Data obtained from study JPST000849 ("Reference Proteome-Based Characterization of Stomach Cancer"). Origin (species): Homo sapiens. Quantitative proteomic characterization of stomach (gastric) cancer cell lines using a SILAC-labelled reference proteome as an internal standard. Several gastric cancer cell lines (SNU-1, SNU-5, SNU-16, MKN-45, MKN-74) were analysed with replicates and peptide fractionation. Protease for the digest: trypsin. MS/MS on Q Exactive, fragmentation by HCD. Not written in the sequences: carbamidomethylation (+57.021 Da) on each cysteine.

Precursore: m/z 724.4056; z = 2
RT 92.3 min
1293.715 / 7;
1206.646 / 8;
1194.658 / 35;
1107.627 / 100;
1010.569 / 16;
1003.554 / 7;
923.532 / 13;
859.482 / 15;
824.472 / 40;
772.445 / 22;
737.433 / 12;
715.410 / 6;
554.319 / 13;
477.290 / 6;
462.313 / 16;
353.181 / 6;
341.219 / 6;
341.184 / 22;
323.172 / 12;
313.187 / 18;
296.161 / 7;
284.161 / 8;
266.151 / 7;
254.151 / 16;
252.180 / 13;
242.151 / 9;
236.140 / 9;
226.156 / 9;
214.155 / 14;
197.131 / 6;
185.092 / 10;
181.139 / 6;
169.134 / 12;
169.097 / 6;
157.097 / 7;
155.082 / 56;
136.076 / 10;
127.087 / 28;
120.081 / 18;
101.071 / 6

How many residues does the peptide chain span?
It has 14 residues.

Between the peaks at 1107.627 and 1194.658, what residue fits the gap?
Taking the difference yields 87.031, in agreement with serine (S), residue mass 87.032.

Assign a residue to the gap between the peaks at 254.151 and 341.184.
Delta = 87.033; match: serine (S) (residue mass 87.032).

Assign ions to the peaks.
181.139: y1 +R[Label:13C(6)], 252.180: y2 +A, 462.313: y4 +PL, 737.433: y6 +FQ, 824.472: y7 +S, 923.532: y8 +V, 1010.569: y9 +S, 1107.627: y10 +P, 554.319: y10++, 1194.658: y11 +S, 1293.715: y12 +V, 155.082: b2 +GP, 254.151: b3 +V, 341.184: b4 +S, 236.140: b3-H2O, 323.172: b4-H2O, 127.087: a2, 226.156: a3, 313.187: a4, 715.410: parent-H2O++, 157.097: internal SP-CO, 185.092: internal SP, 266.151: internal PVS-H2O, 284.161: internal PVS, 101.071: immonium Q, 120.081: immonium F

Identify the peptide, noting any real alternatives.
GPVSPSVSFQPLAR[Label:13C(6)] (confidence 0.99)